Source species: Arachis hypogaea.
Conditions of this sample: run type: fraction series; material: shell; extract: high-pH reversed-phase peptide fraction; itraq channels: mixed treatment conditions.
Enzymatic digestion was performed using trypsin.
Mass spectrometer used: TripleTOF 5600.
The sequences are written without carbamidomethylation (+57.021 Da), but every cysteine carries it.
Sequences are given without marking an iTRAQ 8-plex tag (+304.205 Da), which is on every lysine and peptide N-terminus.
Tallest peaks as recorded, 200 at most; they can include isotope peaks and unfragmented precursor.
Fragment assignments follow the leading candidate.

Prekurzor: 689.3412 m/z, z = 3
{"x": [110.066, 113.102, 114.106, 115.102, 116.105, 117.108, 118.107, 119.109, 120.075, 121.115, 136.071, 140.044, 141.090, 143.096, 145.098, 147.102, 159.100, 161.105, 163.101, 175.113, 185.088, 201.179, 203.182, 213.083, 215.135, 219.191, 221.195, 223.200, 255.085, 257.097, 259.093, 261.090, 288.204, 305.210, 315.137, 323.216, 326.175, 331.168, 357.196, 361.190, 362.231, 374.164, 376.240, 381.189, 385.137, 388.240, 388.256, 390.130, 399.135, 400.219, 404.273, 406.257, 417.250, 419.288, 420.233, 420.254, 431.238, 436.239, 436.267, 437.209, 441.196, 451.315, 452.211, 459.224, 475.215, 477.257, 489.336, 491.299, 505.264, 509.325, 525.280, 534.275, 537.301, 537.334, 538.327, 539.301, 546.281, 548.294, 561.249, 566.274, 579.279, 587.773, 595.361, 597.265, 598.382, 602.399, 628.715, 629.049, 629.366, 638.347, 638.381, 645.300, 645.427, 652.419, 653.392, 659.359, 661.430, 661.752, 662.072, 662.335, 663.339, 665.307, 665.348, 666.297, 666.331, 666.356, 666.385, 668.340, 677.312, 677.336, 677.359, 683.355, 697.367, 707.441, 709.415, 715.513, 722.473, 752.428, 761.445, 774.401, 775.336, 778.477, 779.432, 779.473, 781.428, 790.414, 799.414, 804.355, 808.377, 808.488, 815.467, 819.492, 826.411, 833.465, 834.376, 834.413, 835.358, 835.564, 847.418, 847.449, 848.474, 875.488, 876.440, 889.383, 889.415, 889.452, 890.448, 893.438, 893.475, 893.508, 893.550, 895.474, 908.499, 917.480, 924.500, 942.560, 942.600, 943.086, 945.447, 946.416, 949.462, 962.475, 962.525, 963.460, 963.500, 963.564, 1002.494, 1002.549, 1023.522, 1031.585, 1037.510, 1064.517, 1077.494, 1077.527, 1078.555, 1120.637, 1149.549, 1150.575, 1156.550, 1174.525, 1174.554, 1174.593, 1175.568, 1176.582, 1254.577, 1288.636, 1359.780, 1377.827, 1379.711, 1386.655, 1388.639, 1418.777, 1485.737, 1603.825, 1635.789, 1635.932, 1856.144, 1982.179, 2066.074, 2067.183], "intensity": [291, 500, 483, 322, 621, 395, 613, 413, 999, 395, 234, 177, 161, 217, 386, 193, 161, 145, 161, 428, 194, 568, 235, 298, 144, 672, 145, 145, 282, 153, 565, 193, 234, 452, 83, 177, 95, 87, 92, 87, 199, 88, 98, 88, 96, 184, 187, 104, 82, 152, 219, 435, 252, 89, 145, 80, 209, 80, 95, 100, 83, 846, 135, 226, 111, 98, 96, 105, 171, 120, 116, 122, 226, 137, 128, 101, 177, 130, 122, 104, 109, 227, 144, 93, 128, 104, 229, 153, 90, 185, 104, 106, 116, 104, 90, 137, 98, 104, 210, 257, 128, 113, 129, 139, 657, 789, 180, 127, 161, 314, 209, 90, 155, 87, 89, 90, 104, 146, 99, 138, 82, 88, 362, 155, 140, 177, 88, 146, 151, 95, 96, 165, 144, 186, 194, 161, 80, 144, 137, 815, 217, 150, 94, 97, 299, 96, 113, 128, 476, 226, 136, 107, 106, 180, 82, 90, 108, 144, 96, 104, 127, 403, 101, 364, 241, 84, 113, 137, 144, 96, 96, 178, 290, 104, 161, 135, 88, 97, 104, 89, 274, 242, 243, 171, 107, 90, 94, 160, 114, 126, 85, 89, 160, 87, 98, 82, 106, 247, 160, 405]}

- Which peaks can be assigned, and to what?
  288.204 -> y2 +LR; 417.250 -> y3 +E; 546.281 -> y4 +E; 677.336 -> y5 +M; 790.414 -> y6 +I; 847.449 -> y7 +G; 406.257 -> b1 +T; 537.301 -> b2 +M; 666.356 -> b3 +E; 779.432 -> b4 +I; 893.475 -> b5 +N; 400.219 -> y3-NH3; 1156.550 -> y10-NH3; 876.440 -> b5-NH3; 638.347 -> a3; 683.355 -> parent-H2O^3+; 113.102 -> tag reporter; 114.106 -> tag reporter; 115.102 -> tag reporter; 116.105 -> tag reporter; 117.108 -> tag reporter; 118.107 -> tag reporter; 119.109 -> tag reporter; 121.115 -> tag reporter

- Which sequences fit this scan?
  * TMEINPDNGIMEELR (very high)

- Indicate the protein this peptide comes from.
  Heat shock protein (DS421_19g675950, A0A6B9VEY1), residues 587 to 601; number of other genes with the same peptide: 4.

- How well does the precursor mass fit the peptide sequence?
  That is an error of -5.3 ppm, since the calculated m/z is 689.3448.